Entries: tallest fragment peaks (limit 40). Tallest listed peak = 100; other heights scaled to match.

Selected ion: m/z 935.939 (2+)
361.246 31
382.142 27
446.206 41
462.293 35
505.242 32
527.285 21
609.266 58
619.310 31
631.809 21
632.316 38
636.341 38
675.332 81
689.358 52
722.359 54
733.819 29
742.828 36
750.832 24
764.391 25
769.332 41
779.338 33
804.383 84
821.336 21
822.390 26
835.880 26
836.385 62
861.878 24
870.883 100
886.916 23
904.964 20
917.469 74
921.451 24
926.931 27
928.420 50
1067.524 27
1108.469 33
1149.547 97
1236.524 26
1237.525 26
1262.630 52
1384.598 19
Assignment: TVIGC[Trioxidation]SGFHGDC[Propionamide]LTLTK
Estimated confidence: toss-up
Neutral mass: 1869.863 Da
Peaks accounted for:
y3 361.25
y4 462.29
b6 609.27
y11++ 631.81
y12++ 675.33
y13++ 750.83
y14++ 779.34
y15++ 835.88
precursor-H2O++ 926.93
y11 1262.63

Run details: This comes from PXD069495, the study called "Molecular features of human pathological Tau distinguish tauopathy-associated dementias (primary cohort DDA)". Sample origin: Homo sapiens. Digestion: trypsin. Data acquired on timsTOF Pro.